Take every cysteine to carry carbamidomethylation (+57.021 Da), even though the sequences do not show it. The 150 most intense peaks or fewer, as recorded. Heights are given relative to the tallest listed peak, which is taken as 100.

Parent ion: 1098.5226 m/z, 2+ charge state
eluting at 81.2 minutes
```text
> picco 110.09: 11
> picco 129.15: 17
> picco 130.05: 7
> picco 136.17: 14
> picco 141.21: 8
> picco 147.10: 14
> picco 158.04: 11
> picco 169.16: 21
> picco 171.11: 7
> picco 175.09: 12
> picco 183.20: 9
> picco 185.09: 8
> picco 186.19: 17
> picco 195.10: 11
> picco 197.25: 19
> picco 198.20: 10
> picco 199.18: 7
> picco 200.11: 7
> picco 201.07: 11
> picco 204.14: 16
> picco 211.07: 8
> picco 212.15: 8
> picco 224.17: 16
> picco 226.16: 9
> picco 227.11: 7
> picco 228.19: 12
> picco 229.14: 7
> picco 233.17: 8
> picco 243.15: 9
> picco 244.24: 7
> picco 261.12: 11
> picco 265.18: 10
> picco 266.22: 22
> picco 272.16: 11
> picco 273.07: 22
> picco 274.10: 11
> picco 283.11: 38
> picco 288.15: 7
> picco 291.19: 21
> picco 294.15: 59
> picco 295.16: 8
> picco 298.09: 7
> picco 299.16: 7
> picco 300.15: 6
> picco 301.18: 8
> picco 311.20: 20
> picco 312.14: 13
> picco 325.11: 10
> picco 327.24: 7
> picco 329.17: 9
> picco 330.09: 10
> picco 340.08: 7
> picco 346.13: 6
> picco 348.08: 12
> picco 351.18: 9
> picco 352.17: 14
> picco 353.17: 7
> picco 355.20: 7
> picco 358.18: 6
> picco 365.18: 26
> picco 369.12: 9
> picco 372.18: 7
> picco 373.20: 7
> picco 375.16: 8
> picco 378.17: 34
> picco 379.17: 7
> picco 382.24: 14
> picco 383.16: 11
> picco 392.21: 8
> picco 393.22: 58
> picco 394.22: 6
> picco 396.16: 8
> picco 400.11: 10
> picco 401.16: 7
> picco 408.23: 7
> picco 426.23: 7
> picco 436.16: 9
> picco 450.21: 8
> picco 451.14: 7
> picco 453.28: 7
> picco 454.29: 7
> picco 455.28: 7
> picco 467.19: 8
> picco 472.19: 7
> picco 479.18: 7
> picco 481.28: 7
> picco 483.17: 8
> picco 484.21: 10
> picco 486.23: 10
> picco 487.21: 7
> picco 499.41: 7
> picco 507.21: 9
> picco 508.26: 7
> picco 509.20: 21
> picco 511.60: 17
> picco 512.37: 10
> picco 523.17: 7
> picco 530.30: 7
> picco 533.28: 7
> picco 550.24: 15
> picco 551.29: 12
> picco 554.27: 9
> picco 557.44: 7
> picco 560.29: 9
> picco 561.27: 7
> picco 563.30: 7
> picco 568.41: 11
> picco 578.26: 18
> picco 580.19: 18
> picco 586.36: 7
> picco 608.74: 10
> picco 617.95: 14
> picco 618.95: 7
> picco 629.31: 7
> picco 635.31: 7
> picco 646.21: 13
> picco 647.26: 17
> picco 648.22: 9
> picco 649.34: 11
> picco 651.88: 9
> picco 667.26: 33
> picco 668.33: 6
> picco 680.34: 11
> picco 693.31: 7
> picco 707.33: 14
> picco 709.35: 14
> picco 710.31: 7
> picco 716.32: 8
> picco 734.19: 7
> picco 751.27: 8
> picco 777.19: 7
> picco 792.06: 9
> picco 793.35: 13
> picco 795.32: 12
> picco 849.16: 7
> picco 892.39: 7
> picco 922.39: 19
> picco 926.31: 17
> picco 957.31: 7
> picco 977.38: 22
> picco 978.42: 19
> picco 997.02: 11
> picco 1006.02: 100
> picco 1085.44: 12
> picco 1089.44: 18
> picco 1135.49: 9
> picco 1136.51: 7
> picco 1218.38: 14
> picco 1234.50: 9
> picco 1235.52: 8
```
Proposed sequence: NAPPVVGTELEYMQSAMSSGK [0.98]
Mods: none; Molecular formula: C93H150N24O33S2; Calculated mass: 2195.0239 Da; Precursor mass error: +3.1 ppm; Intensity explained: 27%; Bond coverage: 15 of 20; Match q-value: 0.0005; Observed mass: 2195.031 Da; Termini: one end was not made by the enzyme; Residues whose order the peaks leave open: N1-A2, P4-V5, T8-L10, E11-Y12
Peak labels:
- 1006.02: y19 2+
- 283.11: b3
- 378.17: y4
- 667.26: y7
- 273.07: y3-H2O
- 291.19: y3
- 509.20: y5
- 580.19: y6
- 578.26: b6
- 926.31: y9
- 204.14: y2
- 550.24: a6
- 147.10: y1
- 352.17: a4
- 1218.38: y11
- 136.17: imm Y
- 795.32: y8
- 158.04: a2
- 265.18: b3-H2O
- 560.29: b6-H2O
- 379.17: y4 isotope
- 479.18: b5
- 563.30: y6-NH3
- 635.31: b7
- 668.33: y7 isotope

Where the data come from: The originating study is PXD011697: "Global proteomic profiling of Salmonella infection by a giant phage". Sample species: Salmonella phage SPN3US. Sample conditions: material: cells; medium: M9CA medium with glucose. Digestion protease: trypsin. MS used: Orbitrap Fusion Lumos. Fragment tolerance: 0.5 m/z.